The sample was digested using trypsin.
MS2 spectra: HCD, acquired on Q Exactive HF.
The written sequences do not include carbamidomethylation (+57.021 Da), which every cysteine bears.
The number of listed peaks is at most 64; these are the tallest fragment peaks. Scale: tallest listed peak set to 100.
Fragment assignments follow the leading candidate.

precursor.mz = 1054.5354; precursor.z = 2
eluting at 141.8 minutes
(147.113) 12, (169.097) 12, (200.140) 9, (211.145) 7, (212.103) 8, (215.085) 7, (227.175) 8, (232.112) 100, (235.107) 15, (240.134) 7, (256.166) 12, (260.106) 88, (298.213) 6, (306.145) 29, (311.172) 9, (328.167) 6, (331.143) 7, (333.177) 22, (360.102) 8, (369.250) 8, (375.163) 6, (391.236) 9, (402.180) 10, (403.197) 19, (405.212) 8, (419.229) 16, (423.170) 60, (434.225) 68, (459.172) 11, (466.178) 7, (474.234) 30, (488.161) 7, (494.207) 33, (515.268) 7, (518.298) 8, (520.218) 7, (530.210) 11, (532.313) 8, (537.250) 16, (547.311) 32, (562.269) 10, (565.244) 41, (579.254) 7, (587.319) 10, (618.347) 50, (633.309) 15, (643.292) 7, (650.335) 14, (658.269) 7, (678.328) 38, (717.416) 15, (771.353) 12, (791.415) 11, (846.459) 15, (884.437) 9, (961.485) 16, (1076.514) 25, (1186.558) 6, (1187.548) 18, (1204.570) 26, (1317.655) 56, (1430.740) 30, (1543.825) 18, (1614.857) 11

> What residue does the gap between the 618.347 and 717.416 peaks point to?
Taking the difference yields 99.069, in agreement with valine (V), residue mass 99.068.

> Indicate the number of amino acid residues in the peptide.
It has 19 residues.

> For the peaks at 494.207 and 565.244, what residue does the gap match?
The gap comes to 71.037. The residue that fits is alanine (A), residue mass 71.037.

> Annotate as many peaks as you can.
- 147.113: y_1
- 333.177: y_3
- 434.225: y_4
- 547.311: y_5
- 618.347: y_6
- 717.416: y_7
- 846.459: y_8
- 961.485: y_9
- 1076.514: y_10
- 1204.570: y_11
- 1317.655: y_12
- 1430.740: y_13
- 1543.825: y_14
- 1614.857: y_15
- 260.106: b_2
- 423.170: b_3
- 494.207: b_4
- 565.244: b_5
- 678.328: b_6
- 791.415: b_7
- 1186.558: y_11-H2O
- 1187.548: y_11-NH3
- 232.112: a_2
- 537.250: a_5
- 650.335: a_6
- 227.175: internal LI
- 235.107: internal YA
- 256.166: internal AAL
- 298.213: internal ALI
- 306.145: internal YAA
- 360.102: internal DDE
- 369.250: internal AALI
- 405.212: internal VYAA
- 419.229: internal YAAL
- 459.172: internal DDEV
- 488.161: internal QDDE

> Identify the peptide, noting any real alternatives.
CVYAALILQDDEVAITGEK
P(correct): 0.99

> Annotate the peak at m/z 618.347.
The peak at m/z 618.347 is the ion y_6, which here means the last 6 residues (AITGEK), charge 1+.